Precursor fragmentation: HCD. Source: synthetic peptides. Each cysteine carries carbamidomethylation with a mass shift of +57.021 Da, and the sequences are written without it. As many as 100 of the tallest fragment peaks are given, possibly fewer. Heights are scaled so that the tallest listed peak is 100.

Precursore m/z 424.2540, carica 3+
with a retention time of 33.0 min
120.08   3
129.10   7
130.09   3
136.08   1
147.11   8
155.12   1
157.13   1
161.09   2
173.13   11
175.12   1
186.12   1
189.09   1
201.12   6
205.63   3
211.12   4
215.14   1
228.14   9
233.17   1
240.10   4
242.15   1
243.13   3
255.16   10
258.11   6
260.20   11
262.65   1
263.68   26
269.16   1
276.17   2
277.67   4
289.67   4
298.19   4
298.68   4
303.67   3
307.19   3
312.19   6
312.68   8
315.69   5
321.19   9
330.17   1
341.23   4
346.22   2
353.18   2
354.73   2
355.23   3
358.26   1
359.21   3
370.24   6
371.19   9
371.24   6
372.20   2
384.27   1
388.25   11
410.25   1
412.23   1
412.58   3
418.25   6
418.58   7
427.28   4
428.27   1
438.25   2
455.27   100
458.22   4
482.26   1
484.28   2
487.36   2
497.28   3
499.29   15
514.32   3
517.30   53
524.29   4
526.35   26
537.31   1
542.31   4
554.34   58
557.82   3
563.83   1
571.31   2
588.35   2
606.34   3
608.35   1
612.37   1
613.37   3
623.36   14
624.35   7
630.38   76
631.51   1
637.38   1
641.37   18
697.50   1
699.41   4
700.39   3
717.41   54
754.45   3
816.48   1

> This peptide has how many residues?
11 residues long.

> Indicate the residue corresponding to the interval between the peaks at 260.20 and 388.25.
The gap comes to 128.05. The residue that fits is glutamine (Q), residue mass 128.06.

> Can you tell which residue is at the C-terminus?
Lysine, i.e. K.

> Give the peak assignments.
y1-H2O (129.10) | y1-NH3 (130.09) | y1 (147.11) | internal-SL-CO (173.13) | internal-SL (201.12) | b2-NH3 (211.12) | internal-LE-CO (215.14) | b2 (228.14) | internal-EQ-H2O (240.10) | internal-QL (242.15) | internal-LE (243.13) | internal-EQ (258.11) | y2 (260.20) | b5-NH3^2 (269.16) | b5^2 (277.67) | b6-H2O^2 (312.19) | b6-NH3^2 (312.68) | y5^2 (315.69) | b6^2 (321.19) | internal-SLE (330.17) | b3 (341.23) | y6^2 (359.21) | y3-H2O (370.24) | y3 (388.25) | p-H2O^3 (418.25) | p-NH3^3 (418.58) | a4 (427.28) | b4-NH3 (438.25) | b4 (455.27) | internal-SLEQ (458.22) | internal-LEQL (484.28) | y4-H2O (499.29) | y4 (517.30) | a5 (526.35) | b5-NH3 (537.31) | b5 (554.34) | y5-H2O (612.37) | b6-H2O (623.36) | y5 (630.38) | b6 (641.37) | y6-H2O (699.41) | y6 (717.41) | b7 (754.45) | y7 (816.48)

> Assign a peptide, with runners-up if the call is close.
ARINVSLEQLK - 99%

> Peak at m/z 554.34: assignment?
Ion: b5. m/z: 554.34. Corresponds to the first 5 residues (ARINV), charge 1+.

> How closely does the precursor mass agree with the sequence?
m/z (calc) = 424.2541; error = -0.2 ppm.

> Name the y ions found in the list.
y1, y2, y3, y4, y5, y6 and y7.